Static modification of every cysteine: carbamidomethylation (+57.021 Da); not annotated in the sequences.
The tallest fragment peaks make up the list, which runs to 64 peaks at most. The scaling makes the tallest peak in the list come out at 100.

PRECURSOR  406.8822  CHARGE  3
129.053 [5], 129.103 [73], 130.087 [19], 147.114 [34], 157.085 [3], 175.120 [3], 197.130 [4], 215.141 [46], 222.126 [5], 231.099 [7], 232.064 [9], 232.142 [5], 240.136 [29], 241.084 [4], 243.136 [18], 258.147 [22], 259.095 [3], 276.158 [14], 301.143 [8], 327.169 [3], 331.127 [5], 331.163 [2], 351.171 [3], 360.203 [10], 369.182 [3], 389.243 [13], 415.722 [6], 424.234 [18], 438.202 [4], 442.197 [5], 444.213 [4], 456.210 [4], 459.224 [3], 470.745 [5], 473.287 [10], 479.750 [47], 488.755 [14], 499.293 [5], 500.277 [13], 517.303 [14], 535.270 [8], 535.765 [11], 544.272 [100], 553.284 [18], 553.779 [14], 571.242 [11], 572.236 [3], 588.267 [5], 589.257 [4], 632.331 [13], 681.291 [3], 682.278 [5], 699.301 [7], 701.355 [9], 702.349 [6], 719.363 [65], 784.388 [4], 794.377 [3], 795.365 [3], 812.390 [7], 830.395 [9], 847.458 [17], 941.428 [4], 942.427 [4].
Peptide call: LEEKSDQLEK
Assignment confidence: 99%
PTMs: none
Monoisotopic mass: 1217.6139 Da
Matched intensity: 73%
Backbone bonds with an ion: 8 of 9
Protein: Huntingtin-interacting protein 1-related protein (HIP1R, O75146)
Position in protein: 507-516
Stretches of unproven order: L1-E2
Annotated peaks: y9-H2O++ (544.27), y1-H2O (129.10), y6 (719.36), y8-H2O++ (479.75), a2 (215.14), y1 (147.11), y2-H2O (258.15), y1-NH3 (130.09), b2 (243.14), y7++ (424.23), y7 (847.46), y8++ (488.76), y2 (276.16), y4 (517.30), y5 (632.33), y3 (389.24), b4 (500.28), b7 (830.40), y6-H2O (701.36), EE-CO internal (231.10), b7-H2O (812.39), y7-NH3++ (415.72), SDQ internal (331.13), y4-H2O (499.29), SDQL internal (444.21), EE-H2O internal (241.08), EE internal (259.10), KSDQ internal (459.22), KSD internal (331.16)

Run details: Organism of origin: Homo sapiens. Proteolysis was carried out with trypsin. Fragmentation mode: HCD.